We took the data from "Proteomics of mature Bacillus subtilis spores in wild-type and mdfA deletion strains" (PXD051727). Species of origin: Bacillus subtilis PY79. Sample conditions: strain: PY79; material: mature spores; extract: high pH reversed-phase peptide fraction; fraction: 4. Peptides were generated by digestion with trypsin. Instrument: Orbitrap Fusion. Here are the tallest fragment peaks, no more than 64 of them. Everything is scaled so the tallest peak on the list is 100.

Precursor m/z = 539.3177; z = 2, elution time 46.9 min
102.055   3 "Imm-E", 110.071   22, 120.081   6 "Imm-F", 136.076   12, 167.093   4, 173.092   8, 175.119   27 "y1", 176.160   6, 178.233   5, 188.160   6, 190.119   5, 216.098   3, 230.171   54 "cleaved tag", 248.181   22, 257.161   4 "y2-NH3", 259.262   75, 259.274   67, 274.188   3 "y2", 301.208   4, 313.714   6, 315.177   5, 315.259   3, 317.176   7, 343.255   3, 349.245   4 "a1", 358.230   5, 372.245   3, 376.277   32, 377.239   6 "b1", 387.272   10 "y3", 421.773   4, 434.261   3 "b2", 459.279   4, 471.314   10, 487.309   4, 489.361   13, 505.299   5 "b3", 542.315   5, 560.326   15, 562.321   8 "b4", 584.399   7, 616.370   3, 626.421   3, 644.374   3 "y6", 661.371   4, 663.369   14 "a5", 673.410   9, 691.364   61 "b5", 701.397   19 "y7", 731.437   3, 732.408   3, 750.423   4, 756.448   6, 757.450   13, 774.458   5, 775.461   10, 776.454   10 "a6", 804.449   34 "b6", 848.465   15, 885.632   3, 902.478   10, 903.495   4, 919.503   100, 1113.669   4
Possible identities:
#1 (tmt)-FGAGELVR - 0.99
Chemical formula: C46[13C]4H81N12[15N]O13 | Precursor mass error: +2.5 ppm | Explained intensity: 33% | Backbone bonds with an ion: 7 of 7 | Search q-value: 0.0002 | Protein: Uncharacterized UDP-glucosyltransferase YdhE (ydhE, O05496) | Precursor neutral mass: 1076.621 Da | Order not fixed by the main ion series: none